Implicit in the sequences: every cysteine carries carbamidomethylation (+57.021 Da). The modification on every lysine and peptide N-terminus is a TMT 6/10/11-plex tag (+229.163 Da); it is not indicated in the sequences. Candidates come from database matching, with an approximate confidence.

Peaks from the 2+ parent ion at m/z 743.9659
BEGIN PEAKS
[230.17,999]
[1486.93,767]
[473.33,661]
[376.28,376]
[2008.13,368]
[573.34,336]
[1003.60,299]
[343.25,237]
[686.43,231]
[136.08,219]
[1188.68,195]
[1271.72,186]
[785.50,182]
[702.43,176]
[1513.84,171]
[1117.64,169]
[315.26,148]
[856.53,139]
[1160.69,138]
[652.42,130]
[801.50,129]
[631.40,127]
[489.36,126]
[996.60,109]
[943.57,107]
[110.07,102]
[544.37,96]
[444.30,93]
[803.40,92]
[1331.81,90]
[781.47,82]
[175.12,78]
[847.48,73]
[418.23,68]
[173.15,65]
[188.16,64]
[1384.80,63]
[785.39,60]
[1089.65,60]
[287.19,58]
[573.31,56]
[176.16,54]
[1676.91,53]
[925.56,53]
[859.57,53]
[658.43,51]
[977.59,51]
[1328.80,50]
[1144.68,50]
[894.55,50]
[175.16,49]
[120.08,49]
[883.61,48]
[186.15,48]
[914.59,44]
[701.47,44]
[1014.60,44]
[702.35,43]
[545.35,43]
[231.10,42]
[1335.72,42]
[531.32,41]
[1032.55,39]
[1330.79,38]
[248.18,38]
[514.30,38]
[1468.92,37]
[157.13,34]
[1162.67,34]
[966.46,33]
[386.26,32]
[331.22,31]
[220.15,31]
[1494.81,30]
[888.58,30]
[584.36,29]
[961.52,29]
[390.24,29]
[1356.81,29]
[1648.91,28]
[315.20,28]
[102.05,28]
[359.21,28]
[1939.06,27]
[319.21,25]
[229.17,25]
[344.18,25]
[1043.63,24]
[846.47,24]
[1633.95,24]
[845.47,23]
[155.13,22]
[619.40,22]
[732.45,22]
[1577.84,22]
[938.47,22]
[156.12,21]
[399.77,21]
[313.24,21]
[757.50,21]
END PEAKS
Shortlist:
1) LTEIVASAPK | 0.99
Precursor mass error: +0.0 ppm; Explained intensity: 53%; Bonds covered: 9 of 9; Protein: Ribosome quality control complex subunit NEMF (NEMF, O60524); Organism: Homo sapiens
Assignments: 102.05 Imm-E; 230.17 tag ion; 315.26 a1; 343.25 b1; 344.18 TEI internal; 376.28 y1; 444.30 b2; 473.33 y2; 544.37 y3; 545.35 a3; 573.34 b3; 631.40 y4; 658.43 a4; 686.43 b4; 702.43 y5; 757.50 a5; 785.50 b5; 801.50 y6; 856.53 b6; 914.59 y7; 925.56 b7-H2O; 943.57 b7; 996.60 b8-H2O; 1014.60 b8; 1043.63 y8; 1144.68 y9; 1486.93 p

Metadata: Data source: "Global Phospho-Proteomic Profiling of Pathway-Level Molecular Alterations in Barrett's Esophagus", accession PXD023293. Sample source (organism): Homo sapiens. The sample: material: esophageal biopsy; multiplexed: Barrett's esophagus, paired adjacent normal and non-Barrett's control biopsies. The proteins underwent trypsin digestion. Measurements were performed with Q Exactive HF-X as the instrument. Fragment m/z values are singly charged equivalents where a charge could be assigned, and as recorded otherwise.